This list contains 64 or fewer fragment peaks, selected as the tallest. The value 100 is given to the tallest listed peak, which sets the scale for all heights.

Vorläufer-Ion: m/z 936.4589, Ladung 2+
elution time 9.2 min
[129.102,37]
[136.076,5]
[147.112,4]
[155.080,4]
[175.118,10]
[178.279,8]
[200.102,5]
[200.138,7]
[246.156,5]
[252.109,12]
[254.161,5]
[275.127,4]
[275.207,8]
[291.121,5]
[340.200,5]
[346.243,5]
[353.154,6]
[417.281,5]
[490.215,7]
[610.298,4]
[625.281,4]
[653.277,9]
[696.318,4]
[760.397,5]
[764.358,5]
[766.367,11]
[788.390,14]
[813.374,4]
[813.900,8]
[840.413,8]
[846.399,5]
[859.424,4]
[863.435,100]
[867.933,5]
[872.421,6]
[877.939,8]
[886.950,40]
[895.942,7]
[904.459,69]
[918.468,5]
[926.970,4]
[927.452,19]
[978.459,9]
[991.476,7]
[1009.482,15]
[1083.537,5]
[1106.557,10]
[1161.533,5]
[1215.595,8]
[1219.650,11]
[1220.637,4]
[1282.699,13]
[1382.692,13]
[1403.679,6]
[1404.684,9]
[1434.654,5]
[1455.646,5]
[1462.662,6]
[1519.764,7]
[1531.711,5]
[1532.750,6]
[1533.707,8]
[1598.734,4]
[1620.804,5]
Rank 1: HNTHYIKDPGVSGYQR
Estimated confidence: 99%
PTMs: none | Formula: C82H122N26O25 | Calculated mass: 1870.9074 Da | Precursor error: -2.2 ppm | Cleavages seen: 11 of 15 | Taxon: Mus musculus
Annotated peaks: y(1) (175.118) | y(5) (610.298) | y(8) (863.435) | y(9) (978.459) | y(11) (1219.650) | y(12) (1382.692) | y(13) (1519.764) | y(13)++ (760.397) | y(14) (1620.804) | y(15)++ (867.933) | b(2) (252.109) | b(3) (353.154) | b(4) (490.215) | b(5) (653.277) | b(6) (766.367) | b(8) (1009.482) | b(9) (1106.557) | y(8)-NH3 (846.399) | y(15)-NH3++ (859.424) | b(8)-H2O (991.476) | b(15)-H2O++ (840.413) | a(5) (625.281) | p-H2O++ (927.452) | PG internal (155.080) | Imm-Y (136.076)

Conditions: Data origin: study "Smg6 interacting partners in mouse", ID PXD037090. Taxon: Mus musculus. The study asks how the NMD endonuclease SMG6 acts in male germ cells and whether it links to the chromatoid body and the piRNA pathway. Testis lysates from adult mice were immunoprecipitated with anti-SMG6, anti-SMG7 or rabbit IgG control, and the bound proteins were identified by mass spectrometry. Conditions of this sample: material: chromatoid body from testis; genotype: Smg6 germ-cell conditional knockout (Ngn3-Cre); extract: DDX4 immunoprecipitation (chromatoid body isolation). Cleavage enzyme: trypsin. The instrument was LTQ Orbitrap Elite, and the fragmentation method was HCD.